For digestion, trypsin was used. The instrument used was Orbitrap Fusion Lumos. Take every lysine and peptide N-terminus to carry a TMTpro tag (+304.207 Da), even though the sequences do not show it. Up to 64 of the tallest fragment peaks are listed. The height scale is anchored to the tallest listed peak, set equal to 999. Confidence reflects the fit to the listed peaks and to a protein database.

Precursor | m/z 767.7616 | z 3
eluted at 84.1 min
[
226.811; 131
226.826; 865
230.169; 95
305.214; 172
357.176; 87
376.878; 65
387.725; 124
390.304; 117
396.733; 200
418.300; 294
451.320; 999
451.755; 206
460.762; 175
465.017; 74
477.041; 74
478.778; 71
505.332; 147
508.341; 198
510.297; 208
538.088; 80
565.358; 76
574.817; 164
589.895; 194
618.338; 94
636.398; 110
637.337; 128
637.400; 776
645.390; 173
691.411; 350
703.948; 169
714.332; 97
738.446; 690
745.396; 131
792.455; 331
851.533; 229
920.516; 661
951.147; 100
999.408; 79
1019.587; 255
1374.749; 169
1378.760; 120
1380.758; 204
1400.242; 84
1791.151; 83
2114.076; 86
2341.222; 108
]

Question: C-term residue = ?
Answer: K = lysine.

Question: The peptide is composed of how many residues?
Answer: It has 15 residues.

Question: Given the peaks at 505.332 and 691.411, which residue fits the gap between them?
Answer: Taking the difference yields 186.079, in agreement with tryptophan (W), residue mass 186.079.

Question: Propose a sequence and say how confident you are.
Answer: ISWTQVESGSAITWK
Certainty: confident

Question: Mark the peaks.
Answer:
- tag ion, 305.214
- int(QVE), 357.176
- a(1), 390.304
- b(1), 418.300
- y(1), 451.320
- b(2), 505.332
- y(2), 637.400
- b(3), 691.411
- y(3), 738.446
- b(4), 792.455
- y(4), 851.533
- b(5), 920.516
- b(6), 1019.587

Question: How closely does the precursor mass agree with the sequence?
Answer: -1.4 ppm, based on a calculated m/z of 767.7627.